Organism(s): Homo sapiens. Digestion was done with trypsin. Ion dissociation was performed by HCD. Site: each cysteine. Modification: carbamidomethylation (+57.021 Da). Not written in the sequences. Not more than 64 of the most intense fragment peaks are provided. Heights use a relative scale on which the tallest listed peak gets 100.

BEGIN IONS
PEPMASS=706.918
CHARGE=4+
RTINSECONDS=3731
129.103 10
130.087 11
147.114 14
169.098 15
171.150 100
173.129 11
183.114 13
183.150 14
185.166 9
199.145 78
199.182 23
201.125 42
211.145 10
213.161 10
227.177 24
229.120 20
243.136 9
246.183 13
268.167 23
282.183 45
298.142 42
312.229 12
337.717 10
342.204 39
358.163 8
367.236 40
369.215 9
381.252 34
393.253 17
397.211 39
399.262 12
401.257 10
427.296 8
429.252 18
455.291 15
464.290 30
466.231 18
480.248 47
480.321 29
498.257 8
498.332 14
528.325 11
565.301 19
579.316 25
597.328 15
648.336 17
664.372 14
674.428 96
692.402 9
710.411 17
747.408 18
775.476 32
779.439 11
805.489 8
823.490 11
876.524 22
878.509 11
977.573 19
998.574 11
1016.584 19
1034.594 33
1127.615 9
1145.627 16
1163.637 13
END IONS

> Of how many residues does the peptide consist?
Length: 27 residues.

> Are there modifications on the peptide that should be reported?
No, there is none to report.

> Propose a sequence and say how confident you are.
VVLSVPAEVTVILLDIEGTTTPIAFVK [confident]

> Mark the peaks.
129.10 y1-H2O, 130.09 y1-NH3, 147.11 y1, 169.10 internal PA, 171.15 a2, 173.13 internal LS-CO, 183.11 internal LS-H2O, 183.15 internal PI-CO, 185.17 internal VL-CO, 199.15 b2, 199.18 internal IL-CO, 201.13 internal LS, 211.15 internal PI, 213.16 internal VL, 227.18 internal IL, 229.12 internal EV, 243.14 internal IE, 246.18 y2, 268.17 internal VPA, 282.18 internal PIA, 298.14 internal PAE, 312.23 b3, 337.72 y6^2, 342.20 internal LLD, 358.16 internal DIE, 381.25 b4-H2O, 393.25 y3, 397.21 internal VPAE, 399.26 b4, 427.30 internal TVIL, 429.25 internal PIAF, 455.29 internal ILLD, 464.29 y4, 480.32 b5-H2O, 498.26 internal PAEVT, 498.33 b5, 597.33 internal PAEVTV, 674.43 y6, 775.48 y7, 876.52 y8, 977.57 y9, 1016.58 y10-H2O, 1034.59 y10, 1145.63 y11-H2O, 1163.64 y11

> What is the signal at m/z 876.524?
m/z 876.524 = y8; the last 8 residues (TTPIAFVK), charge 1+.